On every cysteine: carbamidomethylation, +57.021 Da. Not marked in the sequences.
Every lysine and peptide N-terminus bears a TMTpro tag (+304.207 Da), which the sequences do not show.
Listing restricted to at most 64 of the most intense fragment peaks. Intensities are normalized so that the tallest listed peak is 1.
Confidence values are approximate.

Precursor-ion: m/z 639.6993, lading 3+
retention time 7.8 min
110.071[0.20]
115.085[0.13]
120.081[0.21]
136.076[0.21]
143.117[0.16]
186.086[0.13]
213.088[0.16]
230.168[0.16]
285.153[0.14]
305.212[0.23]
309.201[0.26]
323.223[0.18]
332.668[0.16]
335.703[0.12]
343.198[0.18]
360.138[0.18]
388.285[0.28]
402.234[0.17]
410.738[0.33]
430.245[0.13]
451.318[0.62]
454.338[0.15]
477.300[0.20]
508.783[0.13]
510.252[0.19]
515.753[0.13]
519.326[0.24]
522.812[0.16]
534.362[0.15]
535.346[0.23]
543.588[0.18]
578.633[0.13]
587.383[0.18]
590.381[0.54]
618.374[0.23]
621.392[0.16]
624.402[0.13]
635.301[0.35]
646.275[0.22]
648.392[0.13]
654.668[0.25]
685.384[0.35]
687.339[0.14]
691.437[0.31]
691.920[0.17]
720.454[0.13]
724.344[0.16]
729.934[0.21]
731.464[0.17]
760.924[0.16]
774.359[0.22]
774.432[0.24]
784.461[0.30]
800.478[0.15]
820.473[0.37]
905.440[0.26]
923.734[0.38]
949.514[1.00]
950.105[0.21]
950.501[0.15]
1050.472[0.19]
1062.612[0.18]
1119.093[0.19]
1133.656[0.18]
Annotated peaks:
  949.51 b6
  451.32 y1
  590.38 b3
  820.47 b5
  685.38 y3
  691.44 b4
  784.46 y4
  305.21 whole tag
  477.30 b2
  360.14 int(TEE)
  343.20 y3(2+)
  1133.66 b8
  1062.61 b7
  621.39 y3-CH4SO
  534.36 y2-CH4SO
Match: TAITEELAVSM(ox)K (0.99)
Mods: oxidation on M11; Chemical formula: C71[13C]14H147N15[15N]4O27S; Monoisotopic mass: 1916.0786 Da; Precursor mass error: -1.3 ppm; Share of listed intensity explained: 35%; Cleavages seen: 9 of 11; Protein: Neurofilament medium polypeptide (NEFM, P07197); Protein positions: 474-485; Organism: Homo sapiens; Measured neutral mass: 1916.076 Da; Peptide ends: one end was not made by the enzyme; Residues whose order the peaks leave open: T1-A2, S10-M11

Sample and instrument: Sample: Homo sapiens. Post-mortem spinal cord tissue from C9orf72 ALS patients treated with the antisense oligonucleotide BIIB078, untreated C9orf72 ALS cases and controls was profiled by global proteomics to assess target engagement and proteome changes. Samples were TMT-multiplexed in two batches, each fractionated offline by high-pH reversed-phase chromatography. Recorded for this sample: run type: fraction series; material: spinal cord tissue; extract: high-pH reversed-phase peptide fraction; fraction: 87. Peptides were generated by digestion with trypsin. Acquired on Orbitrap Astral with HCD.